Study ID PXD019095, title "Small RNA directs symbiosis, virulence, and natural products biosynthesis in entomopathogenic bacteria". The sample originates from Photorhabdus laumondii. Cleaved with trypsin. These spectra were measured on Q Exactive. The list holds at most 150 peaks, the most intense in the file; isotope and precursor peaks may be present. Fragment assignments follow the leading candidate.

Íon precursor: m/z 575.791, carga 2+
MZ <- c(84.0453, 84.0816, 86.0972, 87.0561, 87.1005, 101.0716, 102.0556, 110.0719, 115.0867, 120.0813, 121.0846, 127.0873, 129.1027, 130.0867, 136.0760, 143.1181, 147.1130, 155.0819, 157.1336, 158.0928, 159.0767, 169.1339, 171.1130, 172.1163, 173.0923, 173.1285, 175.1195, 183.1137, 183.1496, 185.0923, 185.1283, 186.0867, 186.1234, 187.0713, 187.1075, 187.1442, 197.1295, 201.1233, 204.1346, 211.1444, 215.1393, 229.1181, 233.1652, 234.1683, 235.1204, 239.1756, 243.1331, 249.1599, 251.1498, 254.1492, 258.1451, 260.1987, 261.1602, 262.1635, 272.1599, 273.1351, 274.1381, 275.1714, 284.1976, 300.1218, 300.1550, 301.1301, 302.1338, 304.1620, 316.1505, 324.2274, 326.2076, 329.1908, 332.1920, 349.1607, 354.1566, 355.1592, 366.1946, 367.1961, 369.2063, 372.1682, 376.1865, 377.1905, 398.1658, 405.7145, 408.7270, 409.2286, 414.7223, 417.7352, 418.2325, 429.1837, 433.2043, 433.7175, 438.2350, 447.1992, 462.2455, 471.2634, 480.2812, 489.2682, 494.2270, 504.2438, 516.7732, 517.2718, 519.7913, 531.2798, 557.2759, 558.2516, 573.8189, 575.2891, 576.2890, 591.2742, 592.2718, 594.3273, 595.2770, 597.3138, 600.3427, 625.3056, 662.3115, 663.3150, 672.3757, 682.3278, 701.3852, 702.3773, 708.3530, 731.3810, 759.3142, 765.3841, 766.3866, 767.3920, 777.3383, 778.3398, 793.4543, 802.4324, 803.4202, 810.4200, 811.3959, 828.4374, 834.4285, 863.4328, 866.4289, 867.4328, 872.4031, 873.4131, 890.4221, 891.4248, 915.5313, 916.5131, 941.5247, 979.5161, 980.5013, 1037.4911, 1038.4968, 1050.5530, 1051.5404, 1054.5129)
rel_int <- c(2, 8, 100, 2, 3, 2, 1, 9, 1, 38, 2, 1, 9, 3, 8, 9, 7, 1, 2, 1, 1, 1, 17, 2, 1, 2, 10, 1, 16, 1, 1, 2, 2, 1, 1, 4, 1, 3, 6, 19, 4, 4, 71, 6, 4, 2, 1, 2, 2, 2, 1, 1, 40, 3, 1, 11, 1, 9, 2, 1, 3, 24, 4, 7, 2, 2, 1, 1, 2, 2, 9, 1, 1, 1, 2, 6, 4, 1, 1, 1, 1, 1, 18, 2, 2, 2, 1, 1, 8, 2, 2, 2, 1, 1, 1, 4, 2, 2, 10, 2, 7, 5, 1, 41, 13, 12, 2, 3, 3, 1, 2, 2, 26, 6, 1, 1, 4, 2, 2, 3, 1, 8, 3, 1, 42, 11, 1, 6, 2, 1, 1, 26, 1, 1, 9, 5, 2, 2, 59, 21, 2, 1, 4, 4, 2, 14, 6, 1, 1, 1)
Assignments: 175.12 [y1 +R], 304.16 [y2 +E], 433.20 [y3 +E], 504.24 [y4 +A], 591.27 [y5 +S], 662.31 [y6 +A], 777.34 [y7 +D], 890.42 [y8 +L], 1037.49 [y9 +F], 261.16 [b2 +IF], 489.27 [b4 +LD], 158.09 [y1-NH3], 471.26 [b4-H2O], 233.17 [a2], 159.08 [internal AS], 187.07 [internal DA], 201.12 [internal LD-CO], 229.12 [internal LD], 300.16 [internal LDA], 376.19 [internal FLD], 84.05 [E-H2O immonium], 86.10 [L/I immonium], 102.06 [E immonium], 120.08 [F immonium], 87.10 [L/I immonium M+1], 121.08 [F immonium M+1], 234.17 [a2 M+1], 262.16 [b2 M+1], 377.19 [internal FLD M+1], 592.27 [y5 M+1], 663.32 [y6 M+1], 778.34 [y7 M+1], 891.42 [y8 M+1], 1038.50 [y9 M+1]
Likeliest peptide: IFLDASAEER
Estimated confidence: almost certain, 99%
PTMs: none; Chemical formula: C50H79N13O18; Backbone bonds with an ion: 9 of 9; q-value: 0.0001; Source protein: Cytidylate kinase (cmk, Q7N6D4); Position in protein: 145-154; Measured neutral mass: 1149.567 Da; Residues the ladder does not order: none
Probable co-eluting peptide: IPLPHNLYGK, charge 2, m/z 576.33; its peaks: 147.11 [y1], 204.13 [y2], 211.14 [b2], 324.23 [b3], 367.20 [y3], 480.28 [y4], 594.33 [y5], 672.38 [b6], 731.38 [y6], 828.44 [y7], 941.52 [y8]